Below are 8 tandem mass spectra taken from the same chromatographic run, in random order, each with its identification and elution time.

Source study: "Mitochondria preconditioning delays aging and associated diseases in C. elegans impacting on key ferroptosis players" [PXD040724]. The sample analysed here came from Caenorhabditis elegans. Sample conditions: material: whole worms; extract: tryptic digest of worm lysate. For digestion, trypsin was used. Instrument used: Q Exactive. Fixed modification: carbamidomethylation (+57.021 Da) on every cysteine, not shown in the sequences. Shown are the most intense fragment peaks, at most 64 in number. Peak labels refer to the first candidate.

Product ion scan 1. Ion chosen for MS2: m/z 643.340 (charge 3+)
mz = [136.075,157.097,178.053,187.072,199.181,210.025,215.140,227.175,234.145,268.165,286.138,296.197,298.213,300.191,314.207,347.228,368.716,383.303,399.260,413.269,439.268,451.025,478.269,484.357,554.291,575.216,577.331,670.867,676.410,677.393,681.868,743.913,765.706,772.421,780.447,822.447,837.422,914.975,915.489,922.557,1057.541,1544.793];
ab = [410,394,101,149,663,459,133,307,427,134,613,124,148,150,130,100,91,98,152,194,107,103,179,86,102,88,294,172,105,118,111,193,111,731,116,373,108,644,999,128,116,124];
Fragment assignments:
772.42  y14^2
914.98  y17^2
286.14  b3
234.15  y2
157.10  b2
577.33  y5
743.91  y13^2
478.27  y4
298.21  internal-VVV
922.56  y8
676.41  y6
347.23  y3
Putative peptide: VGEVGFDSSKFVVVMLSK
Match probability: 90%
Elution time: 140.0 minutes

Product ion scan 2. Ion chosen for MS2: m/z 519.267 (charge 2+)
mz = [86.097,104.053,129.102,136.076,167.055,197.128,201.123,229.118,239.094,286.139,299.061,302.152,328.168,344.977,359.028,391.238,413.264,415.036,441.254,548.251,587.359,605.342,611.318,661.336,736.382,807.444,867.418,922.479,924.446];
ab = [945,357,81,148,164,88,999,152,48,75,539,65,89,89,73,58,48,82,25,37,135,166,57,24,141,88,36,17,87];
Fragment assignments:
86.10  imm(L/I)
104.05  imm(M)
605.34  y5
736.38  y6
924.45  y8
302.15  b3
867.42  y7
Putative peptide: LGMMSPFVR
Match probability: 99%
Looks chimeric with: DIGYPVMIK, charge 2, m/z 518.28; its peaks: b2 229.12, b3 286.14, y3 391.24, y5 587.36, y7 807.44
Elution time: 99.8 minutes

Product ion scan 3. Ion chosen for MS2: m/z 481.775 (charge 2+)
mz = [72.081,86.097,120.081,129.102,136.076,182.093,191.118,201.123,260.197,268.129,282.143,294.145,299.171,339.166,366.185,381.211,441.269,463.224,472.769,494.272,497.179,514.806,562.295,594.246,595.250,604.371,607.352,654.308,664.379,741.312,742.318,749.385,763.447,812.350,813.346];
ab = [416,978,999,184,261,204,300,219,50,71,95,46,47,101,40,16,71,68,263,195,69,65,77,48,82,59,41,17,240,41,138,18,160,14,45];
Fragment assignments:
120.08  imm(F)
86.10  imm(L/I)
72.08  imm(V)
472.77  p-H2O^2
664.38  y6
182.09  b2-H2O
494.27  y4
763.45  y7
339.17  b4-NH3
282.14  b3-NH3
299.17  b3
607.35  y5
Putative peptide: QAVGLATFR
Match probability: 99%
Elution time: 67.8 minutes

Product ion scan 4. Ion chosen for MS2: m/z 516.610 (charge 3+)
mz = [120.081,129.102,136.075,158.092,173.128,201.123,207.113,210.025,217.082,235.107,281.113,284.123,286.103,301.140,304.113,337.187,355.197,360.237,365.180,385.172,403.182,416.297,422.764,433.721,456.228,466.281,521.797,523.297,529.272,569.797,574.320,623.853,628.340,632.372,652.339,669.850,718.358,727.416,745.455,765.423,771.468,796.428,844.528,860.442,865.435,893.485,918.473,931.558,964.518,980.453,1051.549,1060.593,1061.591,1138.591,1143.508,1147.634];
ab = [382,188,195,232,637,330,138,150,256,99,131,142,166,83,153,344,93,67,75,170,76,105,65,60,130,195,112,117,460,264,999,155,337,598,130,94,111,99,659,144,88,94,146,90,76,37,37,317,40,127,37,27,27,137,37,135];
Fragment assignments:
574.32  y10^2
745.46  y6
632.37  y5
931.56  y8
158.09  y1-NH3
466.28  y8^2
286.10  internal-SES-H2O
623.85  y11^2
304.11  internal-SES
844.53  y7
284.12  b3-H2O
1147.63  y10
521.80  y9-H2O^2
416.30  y3
403.18  internal-VSES
422.76  y7^2
1061.59  y9 M+1
1060.59  y9
Putative peptide: EATVSESVLSELKR
Match probability: 90%
Elution time: 85.5 minutes

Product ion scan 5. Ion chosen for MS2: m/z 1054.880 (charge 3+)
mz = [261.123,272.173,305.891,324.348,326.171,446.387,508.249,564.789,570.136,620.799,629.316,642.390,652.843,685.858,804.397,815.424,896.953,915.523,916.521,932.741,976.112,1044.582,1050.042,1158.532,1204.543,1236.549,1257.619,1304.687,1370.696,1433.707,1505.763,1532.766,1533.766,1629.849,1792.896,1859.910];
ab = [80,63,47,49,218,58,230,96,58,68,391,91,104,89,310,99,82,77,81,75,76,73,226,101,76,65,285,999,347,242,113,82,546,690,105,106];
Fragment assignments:
1304.69  y12
1629.85  y15
1533.77  b12
629.32  b10^2
1370.70  b11
804.40  b6
1257.62  b10
1433.71  y13
508.25  b8^2
326.17  internal-PVE
1505.76  a12
1792.90  y16
652.84  y12^2
815.42  y15^2
564.79  b9^2
642.39  y6
685.86  b11^2
1532.77  y14
896.95  y16^2
916.52  y9 M+1
261.12  internal-YP
915.52  y9
1044.58  y10
620.80  b10-NH3^2
272.17  y2
Putative peptide: YLREQNPNIEIYPVEPYESSVLSGLPR
Match probability: 99%
Elution time: 139.6 minutes

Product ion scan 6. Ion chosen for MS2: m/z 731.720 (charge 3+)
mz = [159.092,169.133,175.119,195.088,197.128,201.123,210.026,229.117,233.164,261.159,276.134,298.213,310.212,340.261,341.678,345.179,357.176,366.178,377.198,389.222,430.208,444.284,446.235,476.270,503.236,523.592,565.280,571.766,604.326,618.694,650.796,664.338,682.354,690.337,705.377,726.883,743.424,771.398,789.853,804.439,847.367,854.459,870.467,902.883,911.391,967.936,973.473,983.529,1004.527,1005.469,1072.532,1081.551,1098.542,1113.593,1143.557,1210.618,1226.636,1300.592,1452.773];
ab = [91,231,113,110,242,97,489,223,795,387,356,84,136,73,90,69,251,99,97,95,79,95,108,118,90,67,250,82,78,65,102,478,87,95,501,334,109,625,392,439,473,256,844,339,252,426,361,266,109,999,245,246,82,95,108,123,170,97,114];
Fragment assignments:
870.47  b8
771.40  b7
705.38  y6
804.44  y7
357.18  internal-LEN
1081.55  y9
1226.64  b11
476.27  y4
377.20  b7-H2O^2
341.68  b6-H2O^2
682.35  b6-H2O
604.33  y5
345.18  y3-H2O
Putative peptide: RLEEATAVLENYVTQLESK
Match probability: 99%
Looks chimeric with: LFLQDFMTGHPEDAFAAER, charge 3, m/z 732.34; its peaks: y1 175.12, b2 261.16, y4 446.24, y6 664.34, y9 1005.47, y12 1300.59
Elution time: 148.3 minutes

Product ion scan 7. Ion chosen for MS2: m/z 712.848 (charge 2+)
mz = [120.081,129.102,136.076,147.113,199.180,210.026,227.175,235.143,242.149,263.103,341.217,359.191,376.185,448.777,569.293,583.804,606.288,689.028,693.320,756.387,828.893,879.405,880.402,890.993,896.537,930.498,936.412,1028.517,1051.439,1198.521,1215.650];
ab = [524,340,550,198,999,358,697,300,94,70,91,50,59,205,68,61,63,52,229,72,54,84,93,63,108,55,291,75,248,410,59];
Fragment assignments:
199.18  a2
227.18  b2
120.08  imm(F)
1198.52  y10
129.10  y1-H2O
936.41  y8
1051.44  y9
693.32  y6
147.11  y1
880.40  y7 M+1
879.41  y7
263.10  internal-FD
606.29  y5
376.19  internal-LFD
Putative peptide: ILFDGWSAQEMK
Match probability: 99%
Elution time: 119.0 minutes

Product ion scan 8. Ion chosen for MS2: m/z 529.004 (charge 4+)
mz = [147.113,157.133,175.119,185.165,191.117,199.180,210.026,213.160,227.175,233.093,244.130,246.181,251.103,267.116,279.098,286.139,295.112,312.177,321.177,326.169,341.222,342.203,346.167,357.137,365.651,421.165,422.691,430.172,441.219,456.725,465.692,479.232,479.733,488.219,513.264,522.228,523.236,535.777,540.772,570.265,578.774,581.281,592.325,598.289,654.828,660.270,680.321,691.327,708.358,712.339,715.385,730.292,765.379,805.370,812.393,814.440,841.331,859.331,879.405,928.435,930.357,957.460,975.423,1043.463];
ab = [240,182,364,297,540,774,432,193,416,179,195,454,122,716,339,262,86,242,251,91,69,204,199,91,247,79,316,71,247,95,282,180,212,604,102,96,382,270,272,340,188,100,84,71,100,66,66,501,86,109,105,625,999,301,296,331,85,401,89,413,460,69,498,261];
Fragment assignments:
730.29  y5
191.12  a2
859.33  y6
175.12  y1
570.27  y4
422.69  b7^2
465.69  y7^2
535.78  b9^2
1043.46  y8
441.22  y3
365.65  y5^2
312.18  y2
479.73  b8^2 M+1
578.77  y9^2
479.23  b8^2
581.28  b5-H2O
522.23  y8^2
357.14  y5-NH3^2
841.33  y6-H2O
592.33  b10^2
421.17  y6-H2O^2
430.17  y6^2
957.46  b8
Putative peptide: AFDKHMNILLAECEEHR
Match probability: 99%
Looks chimeric with: YDLDFKNPASDSSK, charge 3, m/z 529.58; its peaks: y1 147.11, b2 279.10, y3 321.18, y5 523.24, y7 691.33, y8 805.37
Elution time: 68.6 minutes